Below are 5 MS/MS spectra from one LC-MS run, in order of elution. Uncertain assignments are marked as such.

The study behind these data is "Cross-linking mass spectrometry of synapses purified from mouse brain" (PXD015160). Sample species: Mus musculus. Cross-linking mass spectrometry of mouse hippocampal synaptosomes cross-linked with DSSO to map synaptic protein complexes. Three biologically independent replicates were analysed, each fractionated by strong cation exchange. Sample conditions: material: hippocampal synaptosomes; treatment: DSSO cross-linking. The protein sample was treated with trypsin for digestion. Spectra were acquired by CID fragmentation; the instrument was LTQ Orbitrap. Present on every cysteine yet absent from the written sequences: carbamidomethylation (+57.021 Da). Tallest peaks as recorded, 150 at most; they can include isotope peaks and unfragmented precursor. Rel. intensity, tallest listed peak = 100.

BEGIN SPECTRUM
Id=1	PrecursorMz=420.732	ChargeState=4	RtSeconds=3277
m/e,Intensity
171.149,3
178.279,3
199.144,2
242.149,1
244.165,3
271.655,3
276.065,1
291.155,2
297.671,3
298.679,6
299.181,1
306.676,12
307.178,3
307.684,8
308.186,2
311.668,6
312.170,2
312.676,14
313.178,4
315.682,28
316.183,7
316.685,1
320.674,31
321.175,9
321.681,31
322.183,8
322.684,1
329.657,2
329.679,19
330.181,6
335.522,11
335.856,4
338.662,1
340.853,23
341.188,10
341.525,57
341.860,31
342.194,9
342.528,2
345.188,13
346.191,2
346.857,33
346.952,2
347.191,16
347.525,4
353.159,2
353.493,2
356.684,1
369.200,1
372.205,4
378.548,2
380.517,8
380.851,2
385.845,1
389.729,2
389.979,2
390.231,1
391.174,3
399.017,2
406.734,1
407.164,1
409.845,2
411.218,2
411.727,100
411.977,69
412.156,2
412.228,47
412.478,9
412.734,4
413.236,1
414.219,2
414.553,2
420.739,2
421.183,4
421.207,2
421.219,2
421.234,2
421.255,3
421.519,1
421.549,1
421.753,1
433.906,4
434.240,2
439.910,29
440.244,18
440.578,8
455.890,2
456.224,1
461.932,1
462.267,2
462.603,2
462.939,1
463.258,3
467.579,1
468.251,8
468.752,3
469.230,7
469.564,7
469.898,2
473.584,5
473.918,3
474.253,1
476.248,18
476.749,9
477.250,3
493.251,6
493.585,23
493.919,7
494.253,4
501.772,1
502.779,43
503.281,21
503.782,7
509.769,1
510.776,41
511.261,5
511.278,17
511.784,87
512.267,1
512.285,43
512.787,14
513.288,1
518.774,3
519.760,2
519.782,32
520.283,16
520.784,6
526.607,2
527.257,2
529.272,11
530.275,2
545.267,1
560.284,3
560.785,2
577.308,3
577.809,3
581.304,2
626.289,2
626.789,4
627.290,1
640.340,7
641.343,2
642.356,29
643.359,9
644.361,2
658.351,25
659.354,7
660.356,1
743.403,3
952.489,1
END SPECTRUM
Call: SRTPSLPTPP(+15.99)TREPK
Confidence in the match: 20%
Not ruled out: SRTPSLPTPPTREP(+15.99)K, probability 5%
The fragments leave the site open.
Fragment assignments for the first candidate: y2 = 244.165, y5^2 = 315.682, y6 = 743.403, y6^2 = 372.205, y9^2 = 519.782, y9^3 = 346.857, b3 = 345.188, b5 = 529.272, b6 = 642.356, b6^2 = 321.681, y5-H2O^2 = 306.676, y9-H2O^2 = 510.776, b5-H2O = 511.261, b6-H2O^2 = 312.676, b8-H2O^2 = 411.727, y5-H2O^2+i = 307.178, b6-H2O^2+i = 313.178, y5^2+i = 316.183, y5^2+2i = 316.685, b6^2+i = 322.183, b6^2+2i = 322.684, b3+i = 346.191, y9^3+i = 347.191, y9^3+2i = 347.525, b8-H2O^2+i = 412.228, y9-H2O^2+i = 511.278, b5-H2O+i = 512.267, y9^2+i = 520.283, y9^2+2i = 520.784, b5+i = 530.275, b6+i = 643.359, b6+2i = 644.361

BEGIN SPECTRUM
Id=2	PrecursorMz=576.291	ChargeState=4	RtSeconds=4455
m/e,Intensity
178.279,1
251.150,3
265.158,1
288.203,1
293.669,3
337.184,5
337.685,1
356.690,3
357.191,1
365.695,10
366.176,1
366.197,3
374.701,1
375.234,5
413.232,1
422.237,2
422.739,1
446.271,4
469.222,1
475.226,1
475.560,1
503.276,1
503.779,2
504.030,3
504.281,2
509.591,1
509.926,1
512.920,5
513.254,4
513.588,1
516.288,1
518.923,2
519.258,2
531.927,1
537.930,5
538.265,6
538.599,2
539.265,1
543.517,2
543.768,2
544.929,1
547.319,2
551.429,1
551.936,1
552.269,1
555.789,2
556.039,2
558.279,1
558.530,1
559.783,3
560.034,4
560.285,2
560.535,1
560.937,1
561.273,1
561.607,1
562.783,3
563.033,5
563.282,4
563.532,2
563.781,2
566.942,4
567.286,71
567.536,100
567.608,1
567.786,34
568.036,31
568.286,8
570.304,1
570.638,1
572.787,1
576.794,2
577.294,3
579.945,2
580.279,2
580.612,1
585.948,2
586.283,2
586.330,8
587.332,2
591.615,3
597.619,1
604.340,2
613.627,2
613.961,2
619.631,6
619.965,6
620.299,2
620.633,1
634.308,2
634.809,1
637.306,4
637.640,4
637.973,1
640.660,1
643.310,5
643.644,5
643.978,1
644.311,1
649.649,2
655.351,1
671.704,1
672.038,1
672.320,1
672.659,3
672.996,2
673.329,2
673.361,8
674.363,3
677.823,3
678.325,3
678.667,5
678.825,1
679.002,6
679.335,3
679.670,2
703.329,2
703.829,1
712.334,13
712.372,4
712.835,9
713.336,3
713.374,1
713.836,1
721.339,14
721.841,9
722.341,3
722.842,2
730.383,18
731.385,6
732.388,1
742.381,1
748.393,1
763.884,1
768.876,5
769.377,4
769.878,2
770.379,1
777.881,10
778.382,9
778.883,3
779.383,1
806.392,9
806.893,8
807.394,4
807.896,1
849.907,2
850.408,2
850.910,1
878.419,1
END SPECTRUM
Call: IHDLREQLM(+15.99)N(+0.98)SSLGSGTASLR
Confidence in the match: 55%
Not ruled out: IHDLREQ(+0.98)LM(+15.99)NSSLGSGTASLR, probability 35%
The fragments leave the site open.
Fragment assignments for the first candidate: y2 = 288.203, y3 = 375.234, y4 = 446.271, y5 = 547.319, y6 = 604.340, y8 = 748.393, y8^2 = 374.701, b2 = 251.150, b3 = 366.176, b8^2 = 503.276, b10^2 = 634.308, b11^2 = 677.823, b12^2 = 721.339, b13^2 = 777.881, b13^3 = 518.923, b14^2 = 806.392, b14^3 = 537.930, b15^2 = 849.907, b15^3 = 566.942, b16^2 = 878.419, b16^3 = 585.948, b17^3 = 619.631, b18^3 = 643.310, b19^3 = 672.320, y5-H2O^2 = 265.158, y6-H2O = 586.330, y6-H2O^2 = 293.669, y7-H2O = 673.361, y7-H2O^2 = 337.184, y8-H2O = 730.383, y8-H2O^2 = 365.695, y9-H2O^2 = 422.237, b12-H2O^2 = 712.334, b13-H2O^2 = 768.876, y7-H2O^2+i = 337.685, y8-H2O^2+i = 366.197, y9-H2O^2+i = 422.739, b13^3+i = 519.258, b14^3+i = 538.265, b14^3+2i = 538.599, b16^3+i = 586.283, y6-H2O+i = 587.332, b17^3+i = 619.965, b17^3+2i = 620.299, b17^3+3i = 620.633, b10^2+i = 634.809, b18^3+i = 643.644, b18^3+2i = 643.978, b18^3+3i = 644.311, b19^3+i = 672.659, b19^3+2i = 672.996, b19^3+3i = 673.329, y7-H2O+i = 674.363, b11^2+i = 678.325, b11^2+2i = 678.825, b12-H2O^2+i = 712.835, b12-H2O^2+2i = 713.336, b12-H2O^2+3i = 713.836, b12^2+i = 721.841, b12^2+2i = 722.341, b12^2+3i = 722.842, y8-H2O+i = 731.385, y8-H2O+2i = 732.388, b13-H2O^2+i = 769.377, b13-H2O^2+2i = 769.878, b13-H2O^2+3i = 770.379, b13^2+i = 778.382, b13^2+2i = 778.883, b13^2+3i = 779.383, b14^2+i = 806.893, b14^2+2i = 807.394, b14^2+3i = 807.896, b15^2+i = 850.408, b15^2+2i = 850.910

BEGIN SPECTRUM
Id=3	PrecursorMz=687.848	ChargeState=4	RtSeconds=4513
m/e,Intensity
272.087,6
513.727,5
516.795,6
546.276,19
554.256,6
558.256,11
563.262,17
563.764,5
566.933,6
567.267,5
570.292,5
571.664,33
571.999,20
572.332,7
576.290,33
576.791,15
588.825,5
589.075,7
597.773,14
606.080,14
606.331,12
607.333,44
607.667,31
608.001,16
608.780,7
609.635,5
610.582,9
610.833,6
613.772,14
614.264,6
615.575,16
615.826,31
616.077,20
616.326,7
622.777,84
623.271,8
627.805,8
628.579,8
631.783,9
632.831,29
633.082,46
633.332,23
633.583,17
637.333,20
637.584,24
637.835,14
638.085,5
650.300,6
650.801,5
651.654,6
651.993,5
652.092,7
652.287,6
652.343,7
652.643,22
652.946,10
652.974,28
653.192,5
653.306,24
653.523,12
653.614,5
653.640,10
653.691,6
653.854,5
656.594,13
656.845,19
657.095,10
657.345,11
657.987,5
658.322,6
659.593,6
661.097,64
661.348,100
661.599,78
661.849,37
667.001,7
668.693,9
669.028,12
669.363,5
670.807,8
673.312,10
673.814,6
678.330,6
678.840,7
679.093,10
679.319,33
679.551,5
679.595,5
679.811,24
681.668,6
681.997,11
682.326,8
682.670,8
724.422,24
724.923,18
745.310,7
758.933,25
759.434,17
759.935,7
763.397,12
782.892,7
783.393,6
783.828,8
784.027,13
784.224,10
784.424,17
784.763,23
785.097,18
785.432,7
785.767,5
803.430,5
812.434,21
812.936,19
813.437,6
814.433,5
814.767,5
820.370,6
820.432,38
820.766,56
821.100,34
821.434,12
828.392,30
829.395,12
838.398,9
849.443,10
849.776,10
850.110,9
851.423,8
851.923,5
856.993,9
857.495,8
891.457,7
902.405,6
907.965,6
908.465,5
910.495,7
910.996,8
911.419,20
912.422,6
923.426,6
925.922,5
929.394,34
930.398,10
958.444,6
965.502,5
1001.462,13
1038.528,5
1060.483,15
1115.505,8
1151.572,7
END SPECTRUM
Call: DSSPSRDPSPVCGSLRPPIVIH(+15.99)SSGK
Confidence in the match: 15%
Not ruled out: DSSPSRDPSPVCGSLRPP(+15.99)IVIHSSGK, probability 10%; DSSPSRDPSPVCGSLRP(+15.99)PIVIHSSGK, probability 10%
The fragments leave the site open.
Fragment assignments for the first candidate: y15^2 = 812.434, y17^2 = 910.495, y17^3 = 607.333, y19^3 = 668.693, y23^3 = 820.432, y23^4 = 615.575, y24^3 = 849.443, y24^4 = 637.333, b7 = 745.310, b9 = 929.394, b10^2 = 513.727, b11^2 = 563.262, b16^3 = 566.933, y10-H2O^2 = 516.795, y15-H2O^2 = 803.430, b3-H2O = 272.087, b11-H2O^2 = 554.256, b11^2+i = 563.764, b16^3+i = 567.267, y17^3+i = 607.667, y17^3+2i = 608.001, y23^4+i = 615.826, y23^4+2i = 616.077, y23^4+3i = 616.326, y24^4+i = 637.584, y24^4+2i = 637.835, y24^4+3i = 638.085, y19^3+i = 669.028, y19^3+2i = 669.363, y15^2+i = 812.936, y15^2+2i = 813.437, y23^3+i = 820.766, y23^3+2i = 821.100, y23^3+3i = 821.434, y24^3+i = 849.776, y24^3+2i = 850.110, y17^2+i = 910.996, b9+i = 930.398

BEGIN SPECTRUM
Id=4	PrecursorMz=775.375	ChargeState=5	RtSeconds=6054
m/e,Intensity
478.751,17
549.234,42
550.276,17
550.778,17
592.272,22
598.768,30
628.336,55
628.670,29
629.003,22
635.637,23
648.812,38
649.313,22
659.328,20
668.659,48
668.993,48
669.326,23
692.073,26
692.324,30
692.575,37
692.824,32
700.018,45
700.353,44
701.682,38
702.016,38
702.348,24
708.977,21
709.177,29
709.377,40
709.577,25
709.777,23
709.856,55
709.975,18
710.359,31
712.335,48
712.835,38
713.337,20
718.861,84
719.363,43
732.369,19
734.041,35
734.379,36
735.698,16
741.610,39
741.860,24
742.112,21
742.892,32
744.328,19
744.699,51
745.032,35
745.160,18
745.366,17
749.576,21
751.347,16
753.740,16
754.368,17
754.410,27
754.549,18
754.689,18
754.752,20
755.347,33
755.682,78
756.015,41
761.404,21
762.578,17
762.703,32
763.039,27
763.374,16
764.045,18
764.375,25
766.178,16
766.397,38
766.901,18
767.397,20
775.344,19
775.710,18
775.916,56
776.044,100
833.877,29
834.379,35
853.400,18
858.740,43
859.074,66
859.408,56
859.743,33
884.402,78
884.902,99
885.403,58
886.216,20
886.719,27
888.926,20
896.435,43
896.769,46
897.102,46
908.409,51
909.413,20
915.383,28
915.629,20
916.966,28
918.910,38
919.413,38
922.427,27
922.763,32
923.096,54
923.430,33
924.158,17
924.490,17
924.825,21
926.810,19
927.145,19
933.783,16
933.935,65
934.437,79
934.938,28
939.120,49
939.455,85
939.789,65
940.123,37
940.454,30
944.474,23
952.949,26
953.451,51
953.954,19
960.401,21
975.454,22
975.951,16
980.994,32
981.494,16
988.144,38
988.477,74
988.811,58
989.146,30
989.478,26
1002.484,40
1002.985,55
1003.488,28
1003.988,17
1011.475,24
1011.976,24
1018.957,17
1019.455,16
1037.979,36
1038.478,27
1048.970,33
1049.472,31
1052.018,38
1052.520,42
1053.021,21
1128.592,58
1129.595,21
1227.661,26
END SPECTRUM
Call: AVEHVDEGAFQLPHVM(+15.99)QVVTQDGAGTSHTTYLQCK via the M+3 peak
Confidence in the match: 75%
Not ruled out: AVEHVDEGAFQLPH(+15.99)VMQVVTQDGAGTSHTTYLQCK via the M+3 peak, probability 5%
The fragments leave the site open.
Fragment assignments for the first candidate: y13^2 = 712.335, y15^2 = 833.877, y16^2 = 884.402, y17^2 = 933.935, y23^3 = 858.740, y24^3 = 896.435, y25^3 = 939.120, y26^3 = 988.144, b9 = 908.409, b11^2 = 592.272, b12^2 = 648.812, b16^2 = 888.926, b17^2 = 952.949, b17^3 = 635.637, b18^2 = 1002.484, b18^3 = 668.659, b19^2 = 1052.018, b19^3 = 701.682, b12^2+i = 649.313, b18^3+i = 668.993, b18^3+2i = 669.326, b19^3+i = 702.016, b19^3+2i = 702.348, y13^2+i = 712.835, y13^2+2i = 713.337, y15^2+i = 834.379, y23^3+i = 859.074, y23^3+2i = 859.408, y23^3+3i = 859.743, y16^2+i = 884.902, y16^2+2i = 885.403, y24^3+i = 896.769, y24^3+2i = 897.102, b9+i = 909.413, y17^2+i = 934.437, y17^2+2i = 934.938, y25^3+i = 939.455, y25^3+2i = 939.789, y25^3+3i = 940.123, b17^2+i = 953.451, b17^2+2i = 953.954, y26^3+i = 988.477, y26^3+2i = 988.811, y26^3+3i = 989.146, b18^2+i = 1002.985, b18^2+2i = 1003.488, b18^2+3i = 1003.988, b19^2+i = 1052.520, b19^2+2i = 1053.021

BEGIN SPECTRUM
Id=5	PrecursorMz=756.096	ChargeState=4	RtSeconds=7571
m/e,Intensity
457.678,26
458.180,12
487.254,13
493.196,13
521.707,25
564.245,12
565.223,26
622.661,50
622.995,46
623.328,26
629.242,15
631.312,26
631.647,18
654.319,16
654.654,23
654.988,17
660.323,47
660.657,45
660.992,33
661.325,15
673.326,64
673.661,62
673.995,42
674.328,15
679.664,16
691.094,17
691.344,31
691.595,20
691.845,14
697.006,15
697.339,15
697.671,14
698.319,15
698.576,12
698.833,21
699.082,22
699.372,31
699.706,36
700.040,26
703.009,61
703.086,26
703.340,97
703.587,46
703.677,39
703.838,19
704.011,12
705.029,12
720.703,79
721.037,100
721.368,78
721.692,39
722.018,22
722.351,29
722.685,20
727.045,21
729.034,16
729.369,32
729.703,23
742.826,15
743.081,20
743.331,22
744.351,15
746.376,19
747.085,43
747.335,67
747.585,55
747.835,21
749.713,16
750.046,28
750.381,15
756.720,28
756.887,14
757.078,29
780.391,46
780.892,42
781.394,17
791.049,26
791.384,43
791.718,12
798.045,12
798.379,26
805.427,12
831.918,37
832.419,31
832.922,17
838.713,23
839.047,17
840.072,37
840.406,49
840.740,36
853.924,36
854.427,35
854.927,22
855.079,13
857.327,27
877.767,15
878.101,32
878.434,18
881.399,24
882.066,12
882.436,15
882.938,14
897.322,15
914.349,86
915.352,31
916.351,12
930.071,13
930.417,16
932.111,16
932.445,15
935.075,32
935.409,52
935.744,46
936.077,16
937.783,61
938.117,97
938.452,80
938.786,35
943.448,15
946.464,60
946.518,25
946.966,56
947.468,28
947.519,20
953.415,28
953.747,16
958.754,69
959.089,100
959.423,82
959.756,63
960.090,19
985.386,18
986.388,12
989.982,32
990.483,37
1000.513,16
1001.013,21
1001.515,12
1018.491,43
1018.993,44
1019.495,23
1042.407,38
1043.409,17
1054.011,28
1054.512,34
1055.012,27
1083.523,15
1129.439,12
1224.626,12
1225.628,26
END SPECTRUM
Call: none found